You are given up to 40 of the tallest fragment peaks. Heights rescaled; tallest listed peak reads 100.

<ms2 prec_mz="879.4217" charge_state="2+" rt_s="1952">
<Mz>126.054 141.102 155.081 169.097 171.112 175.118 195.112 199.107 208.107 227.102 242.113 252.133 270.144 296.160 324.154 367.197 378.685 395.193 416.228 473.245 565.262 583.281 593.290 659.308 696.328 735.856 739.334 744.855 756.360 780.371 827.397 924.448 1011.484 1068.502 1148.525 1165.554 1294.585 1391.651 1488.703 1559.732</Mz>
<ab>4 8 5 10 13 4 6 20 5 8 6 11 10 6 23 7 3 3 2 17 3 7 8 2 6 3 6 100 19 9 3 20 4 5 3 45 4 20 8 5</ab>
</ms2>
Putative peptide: TPAPPEPGSPAPGEGPSGR, probability 99%
PTMs: none
Precursor mass error: -5.2 ppm
Share of listed intensity explained: 96%
Bond coverage: 14 of 18
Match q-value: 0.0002
Protein: TCF3 fusion partner (TFPT, P0C1Z6)
Location: 172-190
Stretches of unproven order: T1-P2, G13-E14, P16-G18
Ion assignments: 141.102 = internal PA-CO | 155.081 = internal PG | 169.097 = internal PA | 171.112 = a2 | 175.118 = y1 | 195.112 = internal PP | 199.107 = b2 | 227.102 = internal PE | 242.113 = internal PGS | 252.133 = b3-H2O | 270.144 = b3 | 324.154 = internal PPE | 367.197 = b4 | 395.193 = internal APPE | 416.228 = y4 | 473.245 = y5 | 565.262 = internal PPEPGS | 583.281 = y13^2 | 593.290 = b6 | 659.308 = y7 | 696.328 = y15^2 | 735.856 = y16-H2O^2 | 739.334 = y8-NH3 | 744.855 = y16^2 | 756.360 = y8 | 780.371 = y17^2 | 827.397 = y9 | 924.448 = y10 | 1011.484 = y11 | 1068.502 = y12 | 1148.525 = y13-NH3 | 1165.554 = y13 | 1294.585 = y14 | 1391.651 = y15 | 1488.703 = y16 | 1559.732 = y17

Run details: Sample organism: Homo sapiens. The sample was digested using trypsin. Instrument: Q Exactive, HCD.